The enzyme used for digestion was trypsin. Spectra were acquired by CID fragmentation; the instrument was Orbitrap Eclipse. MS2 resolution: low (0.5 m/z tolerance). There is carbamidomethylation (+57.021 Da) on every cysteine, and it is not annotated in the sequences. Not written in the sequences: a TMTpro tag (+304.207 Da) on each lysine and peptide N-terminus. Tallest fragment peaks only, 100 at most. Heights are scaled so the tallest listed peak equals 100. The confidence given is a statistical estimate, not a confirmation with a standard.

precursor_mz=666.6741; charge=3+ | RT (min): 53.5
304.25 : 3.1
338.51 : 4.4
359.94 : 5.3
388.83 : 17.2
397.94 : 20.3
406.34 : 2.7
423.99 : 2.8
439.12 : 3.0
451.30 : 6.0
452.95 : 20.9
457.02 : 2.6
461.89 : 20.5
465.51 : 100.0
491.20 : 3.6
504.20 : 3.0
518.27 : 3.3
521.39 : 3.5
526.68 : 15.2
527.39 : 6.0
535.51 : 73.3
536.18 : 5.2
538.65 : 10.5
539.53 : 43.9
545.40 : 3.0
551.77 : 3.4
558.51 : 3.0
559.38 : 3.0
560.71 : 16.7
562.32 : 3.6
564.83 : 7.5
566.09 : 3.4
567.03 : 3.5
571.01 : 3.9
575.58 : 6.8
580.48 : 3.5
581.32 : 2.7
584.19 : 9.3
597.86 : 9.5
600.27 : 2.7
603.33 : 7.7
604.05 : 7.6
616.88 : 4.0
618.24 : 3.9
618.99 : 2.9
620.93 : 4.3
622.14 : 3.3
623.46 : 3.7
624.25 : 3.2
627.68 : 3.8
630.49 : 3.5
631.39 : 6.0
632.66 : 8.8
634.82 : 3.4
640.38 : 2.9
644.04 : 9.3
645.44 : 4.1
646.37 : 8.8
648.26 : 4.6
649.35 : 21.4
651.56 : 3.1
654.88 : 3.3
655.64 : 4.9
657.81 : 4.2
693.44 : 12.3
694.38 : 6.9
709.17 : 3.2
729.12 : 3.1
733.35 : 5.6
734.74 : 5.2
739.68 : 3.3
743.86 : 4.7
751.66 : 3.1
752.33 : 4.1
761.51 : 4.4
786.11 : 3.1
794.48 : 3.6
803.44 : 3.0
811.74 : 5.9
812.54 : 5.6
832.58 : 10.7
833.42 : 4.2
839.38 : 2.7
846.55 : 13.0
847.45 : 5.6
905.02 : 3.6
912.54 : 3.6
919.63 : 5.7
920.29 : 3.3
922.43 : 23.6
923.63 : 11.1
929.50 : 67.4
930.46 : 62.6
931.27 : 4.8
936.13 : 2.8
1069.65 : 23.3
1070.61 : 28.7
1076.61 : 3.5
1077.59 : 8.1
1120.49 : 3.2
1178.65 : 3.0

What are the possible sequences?
TSSLTQFPPSQSEER, probability 0.99

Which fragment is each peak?
- 304.25: y2
- 648.26: y5
- 832.58: y7
- 929.50: y8
- 465.51: y8 2+
- 1076.61: y9
- 538.65: y9 2+
- 406.34: b1
- 580.48: b3
- 693.44: b4
- 794.48: b5
- 397.94: b5 2+
- 922.43: b6
- 461.89: b6 2+
- 1069.65: b7
- 535.51: b7 2+
- 584.19: b8 2+
- 632.66: b9 2+
- 694.38: b4 isotope
- 833.42: y7 isotope
- 923.63: b6 isotope

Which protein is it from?
Ran-binding protein 3 (RANBP3, Q9H6Z4), residues 124 to 138.

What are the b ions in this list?
b1, b3, b4, b5, b6, b7, b8 and b9.